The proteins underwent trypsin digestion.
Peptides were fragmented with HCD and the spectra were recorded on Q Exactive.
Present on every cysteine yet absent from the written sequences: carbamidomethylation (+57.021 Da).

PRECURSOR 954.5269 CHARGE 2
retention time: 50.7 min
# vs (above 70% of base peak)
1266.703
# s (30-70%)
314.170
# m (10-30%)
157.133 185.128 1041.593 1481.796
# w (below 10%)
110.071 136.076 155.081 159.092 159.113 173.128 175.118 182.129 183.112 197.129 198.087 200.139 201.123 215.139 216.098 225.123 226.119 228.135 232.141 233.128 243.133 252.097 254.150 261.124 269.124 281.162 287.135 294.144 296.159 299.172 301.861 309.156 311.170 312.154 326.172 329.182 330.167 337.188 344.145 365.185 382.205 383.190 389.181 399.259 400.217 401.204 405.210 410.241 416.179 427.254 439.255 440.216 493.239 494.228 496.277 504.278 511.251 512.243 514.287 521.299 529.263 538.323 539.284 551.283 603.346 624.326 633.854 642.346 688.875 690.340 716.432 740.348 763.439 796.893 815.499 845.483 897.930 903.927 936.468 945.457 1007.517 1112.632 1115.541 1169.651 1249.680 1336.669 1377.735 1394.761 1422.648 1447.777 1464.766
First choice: AIEISQPGAPEVLVVTER
Est. probability: 0.99
Runners-up: none in contention
PTMs: none
Formula: C84H142N22O28
Mass error: +1.5 ppm
Matched intensity: 76%
Backbone bonds with an ion: 14 of 17
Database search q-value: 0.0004
Observed mass: 1907.039 Da
Residues whose order the peaks leave open: A1-I2, P10-E11, T16-E17
Assignments: {"1266.703": "y12", "314.170": "b3", "1041.593": "y9", "185.128": "b2", "157.133": "a2", "1481.796": "y14", "427.254": "b4", "243.133": "int(IE)", "633.854": "y12(2+)", "1169.651": "y11", "216.098": "int(SQ)", "215.139": "int(IE-CO)", "514.287": "b5", "688.875": "y13-H2O(2+)", "504.278": "y4", "405.210": "y3", "1394.761": "y13", "312.154": "int(EIS-H2O)", "175.118": "y1", "399.259": "a4", "1112.632": "y10", "815.499": "y7", "496.277": "b5-H2O", "1377.735": "y13-NH3", "329.182": "int(ISQ)", "603.346": "y5", "226.119": "int(QP)", "716.432": "y6", "521.299": "y9(2+)", "173.128": "int(IS-CO)", "201.123": "int(IS)", "330.167": "int(EIS)", "1249.680": "y12-NH3", "1464.766": "y14-NH3", "642.346": "b6", "198.087": "int(SQ-H2O)", "311.170": "int(ISQ-H2O)", "225.123": "int(IE-H2O)", "326.172": "int(PEV)", "287.135": "y2-NH3", "183.112": "int(IS-H2O)", "538.323": "int(PEVLV)", "551.283": "int(PGAPEV)", "155.081": "int(PG)", "439.255": "int(PEVL)", "296.159": "b3-H2O"}